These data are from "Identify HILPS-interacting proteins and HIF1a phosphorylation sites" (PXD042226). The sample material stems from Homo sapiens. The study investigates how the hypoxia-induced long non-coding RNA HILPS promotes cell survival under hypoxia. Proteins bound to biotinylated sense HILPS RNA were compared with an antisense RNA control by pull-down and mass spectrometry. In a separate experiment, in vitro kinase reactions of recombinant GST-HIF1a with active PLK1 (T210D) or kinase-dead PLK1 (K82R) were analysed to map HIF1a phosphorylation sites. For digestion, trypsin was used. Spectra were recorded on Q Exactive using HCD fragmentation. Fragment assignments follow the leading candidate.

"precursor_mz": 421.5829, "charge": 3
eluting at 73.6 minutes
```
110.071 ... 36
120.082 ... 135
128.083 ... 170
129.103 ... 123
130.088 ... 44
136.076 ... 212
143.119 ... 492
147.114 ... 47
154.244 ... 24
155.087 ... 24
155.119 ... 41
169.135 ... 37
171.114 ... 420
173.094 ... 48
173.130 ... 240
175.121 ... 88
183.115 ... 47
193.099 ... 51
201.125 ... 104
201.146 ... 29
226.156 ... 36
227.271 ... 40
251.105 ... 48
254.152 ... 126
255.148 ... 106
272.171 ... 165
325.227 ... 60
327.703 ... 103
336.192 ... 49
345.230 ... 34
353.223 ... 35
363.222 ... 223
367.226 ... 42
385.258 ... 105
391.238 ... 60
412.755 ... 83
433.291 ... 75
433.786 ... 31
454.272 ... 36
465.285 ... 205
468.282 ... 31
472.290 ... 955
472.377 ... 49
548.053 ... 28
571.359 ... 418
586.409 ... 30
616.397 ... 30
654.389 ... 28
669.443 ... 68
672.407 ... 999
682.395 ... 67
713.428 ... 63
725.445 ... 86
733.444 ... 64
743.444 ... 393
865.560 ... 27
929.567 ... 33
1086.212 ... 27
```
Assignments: 136.076 imm. Y, 143.119 a(2), 171.114 b(2), 175.121 y(1), 345.230 y(3), 367.226 y(6)^2, 433.291 y(8)-CH4SO^2, 465.285 y(8)^2, 586.409 y(5), 669.443 y(6)-CH4SO, 733.444 y(6), 929.567 y(8)
Proposed peptide: IGYPVM[+15.9949]IKAVR
Confidence: 99%
Mass error: +4.1 ppm; Matched intensity: 24%; Bonds covered: 6 of 10; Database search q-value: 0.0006; Protein: Methylcrotonoyl-CoA carboxylase subunit alpha, mitochondrial (MCCC1, Q96RQ3)
Likely also present: VATVSLPR [z=2] - 385.258 y(3), 472.290 y(4), 571.359 y(5), 672.407 y(6), 743.444 y(7)